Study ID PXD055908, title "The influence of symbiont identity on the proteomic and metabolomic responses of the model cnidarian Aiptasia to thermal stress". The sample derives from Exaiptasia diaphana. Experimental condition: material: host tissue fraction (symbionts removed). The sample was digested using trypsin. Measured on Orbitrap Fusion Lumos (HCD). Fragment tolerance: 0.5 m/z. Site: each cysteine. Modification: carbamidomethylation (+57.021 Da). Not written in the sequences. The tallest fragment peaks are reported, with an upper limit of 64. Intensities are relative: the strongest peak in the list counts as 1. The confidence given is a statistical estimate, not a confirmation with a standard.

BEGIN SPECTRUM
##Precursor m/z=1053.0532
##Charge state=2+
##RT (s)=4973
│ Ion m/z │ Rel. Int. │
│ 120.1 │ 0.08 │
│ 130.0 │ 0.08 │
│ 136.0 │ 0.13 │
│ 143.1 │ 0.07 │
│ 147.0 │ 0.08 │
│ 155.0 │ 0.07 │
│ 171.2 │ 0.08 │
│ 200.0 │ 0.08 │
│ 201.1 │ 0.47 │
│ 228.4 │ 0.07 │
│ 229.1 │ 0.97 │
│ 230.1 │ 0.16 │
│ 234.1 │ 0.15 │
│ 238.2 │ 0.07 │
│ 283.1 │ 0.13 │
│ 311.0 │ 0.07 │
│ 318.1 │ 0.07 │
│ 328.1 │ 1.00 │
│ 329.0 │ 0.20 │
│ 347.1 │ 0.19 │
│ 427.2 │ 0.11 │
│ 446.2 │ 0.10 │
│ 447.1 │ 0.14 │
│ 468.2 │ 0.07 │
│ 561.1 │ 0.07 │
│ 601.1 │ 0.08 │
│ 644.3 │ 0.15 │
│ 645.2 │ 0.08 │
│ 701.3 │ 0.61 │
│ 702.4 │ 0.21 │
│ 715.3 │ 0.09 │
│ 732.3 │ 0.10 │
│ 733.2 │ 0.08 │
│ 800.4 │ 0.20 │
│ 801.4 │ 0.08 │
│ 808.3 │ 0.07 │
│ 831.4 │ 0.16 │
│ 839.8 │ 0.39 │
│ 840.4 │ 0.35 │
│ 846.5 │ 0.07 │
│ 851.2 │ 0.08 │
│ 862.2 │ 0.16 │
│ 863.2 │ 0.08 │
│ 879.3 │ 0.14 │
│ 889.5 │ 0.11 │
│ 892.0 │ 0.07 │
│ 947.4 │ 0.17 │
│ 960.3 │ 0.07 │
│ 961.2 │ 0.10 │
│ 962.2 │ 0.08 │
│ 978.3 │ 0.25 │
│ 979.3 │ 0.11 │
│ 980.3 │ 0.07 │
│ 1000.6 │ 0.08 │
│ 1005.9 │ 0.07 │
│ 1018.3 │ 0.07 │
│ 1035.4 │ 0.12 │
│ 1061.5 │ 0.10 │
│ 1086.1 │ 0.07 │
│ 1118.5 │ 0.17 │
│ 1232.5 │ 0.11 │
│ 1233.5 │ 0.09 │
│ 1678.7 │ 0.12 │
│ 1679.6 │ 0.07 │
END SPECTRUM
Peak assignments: y1+ (147.0) | y2+ (234.1) | y3+ (347.1) | y4+ (446.2) | y6+ (644.3) | y7+ (701.3) | y8+ (800.4) | y9+ (947.4) | y10+ (1061.5) | y11+ (1118.5) | y12+ (1232.5) | y16+ (1678.7) | y16++ (839.8) | y17++ (889.5) | b2+ (229.1) | b3+ (328.1) | b4+ (427.2) | y1-NH3+ (130.0) | b3-NH3+ (311.0) | a2+ (201.1) | Imm-F (120.1) | Imm-Y (136.0) | y6+ iso1 (645.2) | y7+ iso1 (702.4) | y8+ iso1 (801.4) | y12+ iso1 (1233.5) | y16+ iso1 (1679.6)
Candidates, best first:
1. DIVVPGYENGNFVGPTVLSK [99%]
PTMs: none
Precursor mass error: +3.7 ppm
Share of listed intensity explained: 61%
Bonds covered: 14 of 19
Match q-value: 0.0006
Species: Exaiptasia diaphana
Residues whose order the peaks leave open: D1-I2, P5-E8, P15-T16